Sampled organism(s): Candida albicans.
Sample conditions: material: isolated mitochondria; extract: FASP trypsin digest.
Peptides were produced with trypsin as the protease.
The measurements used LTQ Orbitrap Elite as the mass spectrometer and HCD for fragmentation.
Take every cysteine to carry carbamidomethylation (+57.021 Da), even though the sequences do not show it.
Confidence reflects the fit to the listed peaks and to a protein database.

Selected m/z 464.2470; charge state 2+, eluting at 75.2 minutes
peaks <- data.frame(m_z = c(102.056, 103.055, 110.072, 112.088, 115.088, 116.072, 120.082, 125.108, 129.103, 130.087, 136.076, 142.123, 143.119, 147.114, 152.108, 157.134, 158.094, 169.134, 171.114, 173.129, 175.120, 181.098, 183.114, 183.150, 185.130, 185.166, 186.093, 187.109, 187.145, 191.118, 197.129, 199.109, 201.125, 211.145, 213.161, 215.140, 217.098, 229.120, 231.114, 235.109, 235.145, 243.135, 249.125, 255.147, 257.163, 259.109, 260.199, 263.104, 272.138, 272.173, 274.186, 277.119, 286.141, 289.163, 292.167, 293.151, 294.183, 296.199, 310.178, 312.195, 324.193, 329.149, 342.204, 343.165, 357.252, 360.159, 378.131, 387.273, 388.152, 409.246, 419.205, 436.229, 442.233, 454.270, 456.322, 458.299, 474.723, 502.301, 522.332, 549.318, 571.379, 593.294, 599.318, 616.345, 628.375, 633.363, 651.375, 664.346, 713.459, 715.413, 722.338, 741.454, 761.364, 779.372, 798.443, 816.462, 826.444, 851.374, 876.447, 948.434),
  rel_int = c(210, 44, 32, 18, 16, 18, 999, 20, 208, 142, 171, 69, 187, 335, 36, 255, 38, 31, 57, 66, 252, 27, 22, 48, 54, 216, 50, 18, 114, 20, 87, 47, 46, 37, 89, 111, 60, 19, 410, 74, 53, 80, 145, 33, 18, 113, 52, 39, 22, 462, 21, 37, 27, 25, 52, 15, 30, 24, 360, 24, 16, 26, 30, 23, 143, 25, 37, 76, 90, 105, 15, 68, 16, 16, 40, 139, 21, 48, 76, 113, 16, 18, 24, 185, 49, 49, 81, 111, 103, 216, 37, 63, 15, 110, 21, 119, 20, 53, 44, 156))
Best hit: EFELVYK
Estimated confidence: confident, 99%
Alternative assignments: none in contention
Mods: none
Molecular formula: C45H66N8O13
Calculated monoisotopic mass: 926.4749 Da
Mass error: +4.9 ppm
Matched intensity: 36%
Bond coverage: 6 of 6
Protein: F1F0 ATP synthase subunit g (ATP20, Q59M30)
Position in protein: 46-52
Species: Candida albicans
Precursor neutral mass: 926.479 Da
Residues whose order the peaks leave open: none
What each peak is: 147.114 -> y1 +K | 310.178 -> y2 +Y | 409.246 -> y3 +V | 522.332 -> y4 +L | 651.375 -> y5 +E | 798.443 -> y6 +F | 277.119 -> b2 +EF | 129.103 -> y1-H2O | 130.087 -> y1-NH3 | 292.167 -> y2-H2O | 293.151 -> y2-NH3 | 633.363 -> y5-H2O | 259.109 -> b2-H2O | 388.152 -> b3-H2O | 102.056 -> a1 | 249.125 -> a2 | 324.193 -> internal-ELV-H2O | 342.204 -> internal-ELV | 120.082 -> imm. F | 136.076 -> imm. Y